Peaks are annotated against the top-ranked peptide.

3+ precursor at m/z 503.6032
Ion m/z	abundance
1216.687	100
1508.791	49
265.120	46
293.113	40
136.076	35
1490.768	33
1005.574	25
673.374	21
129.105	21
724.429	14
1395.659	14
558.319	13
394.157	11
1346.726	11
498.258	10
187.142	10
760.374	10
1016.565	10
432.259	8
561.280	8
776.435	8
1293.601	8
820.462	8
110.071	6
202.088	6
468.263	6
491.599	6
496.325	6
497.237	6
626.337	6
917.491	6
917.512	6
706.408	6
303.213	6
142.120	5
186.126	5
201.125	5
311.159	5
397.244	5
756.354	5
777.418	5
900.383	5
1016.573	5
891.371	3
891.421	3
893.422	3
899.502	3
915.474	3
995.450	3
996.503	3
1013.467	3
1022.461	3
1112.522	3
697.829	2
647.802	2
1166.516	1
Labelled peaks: y2 303.213; y3 432.259; y7 917.512; y8 1016.573; y9(2+) 558.319; y10 1216.687; y11(2+) 673.374; b2 293.113; b3 394.157; y7-H2O 899.502; a2 265.120; p 1508.791; int. TV 201.125; imm. Y 136.076
Peptide call: YETVVDKLEEKR
P(correct): 99%
Modifications: none; Chemical formula: C66H109N17O23; Theoretical neutral mass: 1507.7882 Da; Precursor neutral mass: 1507.788 Da

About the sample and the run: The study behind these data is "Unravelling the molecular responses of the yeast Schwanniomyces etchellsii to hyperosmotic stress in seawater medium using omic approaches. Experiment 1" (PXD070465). Sample conditions: organism: Schwanniomyces etchellsii; strain: CECT 11406; material: yeast cells. The peptides result from digestion with trypsin. Tandem mass spectra were obtained on TripleTOF 6600+.